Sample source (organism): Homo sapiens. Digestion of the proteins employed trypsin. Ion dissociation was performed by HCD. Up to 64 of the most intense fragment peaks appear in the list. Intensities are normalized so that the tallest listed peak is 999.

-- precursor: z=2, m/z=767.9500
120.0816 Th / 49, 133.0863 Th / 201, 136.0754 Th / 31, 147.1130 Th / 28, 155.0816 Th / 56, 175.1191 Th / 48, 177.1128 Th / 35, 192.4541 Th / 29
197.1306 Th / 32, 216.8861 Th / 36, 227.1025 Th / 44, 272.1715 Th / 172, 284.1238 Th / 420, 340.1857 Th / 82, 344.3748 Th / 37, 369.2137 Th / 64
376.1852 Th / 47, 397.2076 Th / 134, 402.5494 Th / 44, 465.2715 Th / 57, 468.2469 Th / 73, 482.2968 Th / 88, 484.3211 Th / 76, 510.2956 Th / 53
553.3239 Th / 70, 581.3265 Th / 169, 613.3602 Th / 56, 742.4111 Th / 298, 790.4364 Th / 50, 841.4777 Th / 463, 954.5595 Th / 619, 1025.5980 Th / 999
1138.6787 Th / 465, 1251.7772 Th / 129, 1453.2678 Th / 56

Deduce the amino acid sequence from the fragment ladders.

For the precursor at m/z 767.9500 in charge state 2+, the neutral mass is 1533.885 Da.

Reading from the C-terminal end, the y series starts at water plus a proton (19.018):
y1 175.1191: +156.1013 = R
y2 272.1715: +97.0524 = P
y4 484.3211: +212.1496 = a gap that may be L/I + V (this step gives no order)
y5 613.3602: +129.0391 = E
y6 742.4111: +129.0509 = E
y7 841.4777: +99.0666 = V
y8 954.5595: +113.0818 = L/I
y9 1025.5980: +71.0385 = A
y10 1138.6787: +113.0807 = L/I
y11 1251.7772: +113.0985 = L/I
Difference between MH+ and the last y ion: 283.12 = a gap that may be P + W (this step gives no order)

b-ion series, N-terminus onward, starting at 1.007 (a proton):
b2 155.0816: +154.0743 = a gap that may be G + P (this step gives no order)
b3 284.1238: +129.0422 = a mass that would fit E
b4 397.2076: +113.0838 = L/I
b5 510.2956: +113.0880 = L/I
b6 581.3265: +71.0309 = A

The steps fix [154.0743 Da][129.0422 Da]LLALVEE[212.1496 Da]PR, where a mass stands for residues that they leave open. Each L may be isoleucine.

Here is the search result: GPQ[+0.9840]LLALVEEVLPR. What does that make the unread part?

Gap 154.0743 -> GP (154.074)
Gap 129.0422 -> Q[+0.9840] (129.043)
Gap 212.1496 -> VL (212.152)
Calculated mass 1533.877 Da; observed 1533.885 Da.

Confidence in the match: 0.99
Annotated peaks: 175.1191 y1, 272.1715 y2, 484.3211 y4, 613.3602 y5, 742.4111 y6, 841.4777 y7, 954.5595 y8, 1025.5980 y9, 1138.6787 y10, 1251.7772 y11, 155.0816 b2, 284.1238 b3, 397.2076 b4, 510.2956 b5, 581.3265 b6, 369.2137 a4, 482.2968 a5, 227.1025 internal-PQ[+0.9840], 340.1857 internal-PQ[+0.9840]L